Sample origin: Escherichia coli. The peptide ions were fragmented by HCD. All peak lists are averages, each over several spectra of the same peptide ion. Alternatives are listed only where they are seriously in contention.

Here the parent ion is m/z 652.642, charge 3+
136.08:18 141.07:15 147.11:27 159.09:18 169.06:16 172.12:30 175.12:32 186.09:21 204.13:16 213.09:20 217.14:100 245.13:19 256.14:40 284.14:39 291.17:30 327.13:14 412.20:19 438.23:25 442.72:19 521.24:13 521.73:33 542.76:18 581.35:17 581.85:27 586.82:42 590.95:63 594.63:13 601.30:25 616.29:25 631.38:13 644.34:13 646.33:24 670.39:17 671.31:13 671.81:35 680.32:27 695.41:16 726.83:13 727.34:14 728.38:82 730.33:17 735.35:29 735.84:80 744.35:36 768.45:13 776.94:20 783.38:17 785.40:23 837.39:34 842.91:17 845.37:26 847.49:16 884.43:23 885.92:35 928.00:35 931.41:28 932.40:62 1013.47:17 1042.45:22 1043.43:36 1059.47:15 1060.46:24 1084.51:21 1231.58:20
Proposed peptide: ANPWQQFAETHNK(+57.02)GDR
Certainty: 50%
Other candidates: ANPWQQFAETHNKGD(+57.02)R (prob. 35%); ANPWQQFAETH(+57.02)NKGDR (prob. 10%)
Localization is not certain.
Taxon: Escherichia coli
What each peak is, assuming the first:
159.09: imm W
169.06: b2-NH3
175.12: y1
186.09: b2
412.20: int(PWQ)
442.72: y7^2
542.76: y9^2
590.95: y14^3
616.29: y10^2
646.33: y5
671.81: y11-NH3^2
680.32: y11^2
735.35: y12-H2O^2
735.84: y12-NH3^2
744.35: y12^2
783.38: y6
837.39: y13^2
884.43: y7
885.92: y14^2
1013.47: y8
1084.51: y9
1231.58: y10